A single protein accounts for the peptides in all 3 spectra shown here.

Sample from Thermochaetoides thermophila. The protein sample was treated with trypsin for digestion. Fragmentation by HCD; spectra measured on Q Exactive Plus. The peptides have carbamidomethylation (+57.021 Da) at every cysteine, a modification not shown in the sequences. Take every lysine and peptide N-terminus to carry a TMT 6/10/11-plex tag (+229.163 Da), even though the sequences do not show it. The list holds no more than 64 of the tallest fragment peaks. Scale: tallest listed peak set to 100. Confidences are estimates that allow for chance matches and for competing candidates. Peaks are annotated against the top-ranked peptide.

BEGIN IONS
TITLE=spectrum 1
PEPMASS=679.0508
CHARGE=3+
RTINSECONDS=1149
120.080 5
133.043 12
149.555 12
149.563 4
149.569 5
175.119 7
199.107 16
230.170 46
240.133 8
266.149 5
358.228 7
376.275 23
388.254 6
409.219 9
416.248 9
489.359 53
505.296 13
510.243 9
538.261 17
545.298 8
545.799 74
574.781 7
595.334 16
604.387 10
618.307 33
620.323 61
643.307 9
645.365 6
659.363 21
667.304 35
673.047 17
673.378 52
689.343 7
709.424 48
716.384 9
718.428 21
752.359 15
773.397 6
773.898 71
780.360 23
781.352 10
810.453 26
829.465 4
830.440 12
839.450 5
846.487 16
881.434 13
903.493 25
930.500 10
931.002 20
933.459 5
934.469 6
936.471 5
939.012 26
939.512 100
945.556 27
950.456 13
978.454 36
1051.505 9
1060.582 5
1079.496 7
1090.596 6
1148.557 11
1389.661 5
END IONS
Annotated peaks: b5^2 (545.80); b9^2 (773.90); y2 (489.36); precursor-NH3^3 (673.38); y8^2 (709.42); whole tag (230.17); b3 (618.31); y6 (945.56); y10^2 (810.45); y1 (376.28); b7^2 (659.36); y4 (718.43); precursor-H2O^3 (673.05); y5 (846.49); b6^2 (595.33); b10^2 (830.44); y3 (604.39); b8^2 (716.38); b1 (416.25); a1 (388.25); b5 (1090.60); y7 (1060.58); y5-NH3 (829.47)
Peptide: WSDKDVQNDIK (99%)

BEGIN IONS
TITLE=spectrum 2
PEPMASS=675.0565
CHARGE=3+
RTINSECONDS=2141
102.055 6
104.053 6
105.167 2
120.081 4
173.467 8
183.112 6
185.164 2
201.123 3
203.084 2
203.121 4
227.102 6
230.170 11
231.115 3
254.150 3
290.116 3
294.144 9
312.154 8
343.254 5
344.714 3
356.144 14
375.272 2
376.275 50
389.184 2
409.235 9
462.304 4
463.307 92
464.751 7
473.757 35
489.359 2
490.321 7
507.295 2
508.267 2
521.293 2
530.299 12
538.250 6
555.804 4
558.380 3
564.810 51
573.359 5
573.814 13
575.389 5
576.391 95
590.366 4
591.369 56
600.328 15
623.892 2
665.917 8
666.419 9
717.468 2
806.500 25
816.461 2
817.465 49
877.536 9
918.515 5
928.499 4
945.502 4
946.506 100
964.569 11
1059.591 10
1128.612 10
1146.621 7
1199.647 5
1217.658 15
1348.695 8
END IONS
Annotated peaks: b6 (946.51); y3 (576.39); y2 (463.31); b3 (591.37); y1 (376.28); b5 (817.47); y5 (806.50); b9 (1217.66); internal PEE (356.14); y7 (964.57); whole tag (230.17); b7 (1059.59); b8-H2O (1128.61); y6 (877.54); b10 (1348.70); b2 (490.32); b8 (1146.62); internal IS-H2O (183.11); imm(E) (102.06); imm(M) (104.05); internal PE (227.10); a6 (918.52); b3-H2O (573.36); b9-H2O (1199.65); b1 (343.25); imm(F) (120.08); b6-H2O (928.50); internal MV-CO (203.12); y3-H2O (558.38); internal IS (201.12); internal MV (231.12); internal SAM (290.12); internal AM (203.08); internal SAMV (389.18)
Peptide: IFTPEEISAMVLSK (99%)

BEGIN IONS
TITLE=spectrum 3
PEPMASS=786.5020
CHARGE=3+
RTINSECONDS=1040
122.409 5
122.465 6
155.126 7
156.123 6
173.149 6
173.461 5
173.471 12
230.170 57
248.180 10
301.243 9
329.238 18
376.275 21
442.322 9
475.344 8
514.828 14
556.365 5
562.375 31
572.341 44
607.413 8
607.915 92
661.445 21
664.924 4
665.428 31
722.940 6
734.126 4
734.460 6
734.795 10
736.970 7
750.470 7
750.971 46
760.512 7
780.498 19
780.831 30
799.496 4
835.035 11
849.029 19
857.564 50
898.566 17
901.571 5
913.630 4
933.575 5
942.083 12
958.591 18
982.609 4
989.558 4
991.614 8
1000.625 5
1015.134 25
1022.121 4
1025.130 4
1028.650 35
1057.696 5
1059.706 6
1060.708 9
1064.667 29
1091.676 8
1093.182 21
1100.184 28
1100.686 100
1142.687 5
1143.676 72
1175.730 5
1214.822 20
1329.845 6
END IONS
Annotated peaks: y7^2 (607.92); b6 (1143.68); whole tag (230.17); y6 (857.56); b7^2 (750.97); b6^2 (572.34); b5 (1028.65); y3 (562.38); y8^2 (665.43); precursor-NH3^3 (780.83); y12^2 (1015.13); y1 (376.28); y4 (661.45); y7 (1214.82); b9^2 (849.03); precursor-H2O^3 (780.50); y11^2 (958.59); b1 (329.24); b10^2 (898.57); b5^2 (514.83); b11^2 (942.08); b2 (442.32); a1 (301.24); y2 (475.34); b12^2 (991.61); y5 (760.51); y8 (1329.85); y9^2 (722.94); b11-NH3^2 (933.58); b3 (556.37); y10^2 (901.57); b4 (913.63); b8^2 (799.50); b12-H2O^2 (982.61)
Peptide: VINKDDKPVVSVK (99%)

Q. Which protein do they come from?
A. Endoplasmic reticulum chaperone BiP (CTHT_0044200, G0S916, Chaetomium thermophilum).

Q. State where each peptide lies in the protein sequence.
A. WSDKDVQNDIK (114-124), VINKDDKPVVSVK (130-142), IFTPEEISAMVLSK (149-162).

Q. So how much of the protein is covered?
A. Of the 664 residues in the protein, the peptides cover 38, or 6%.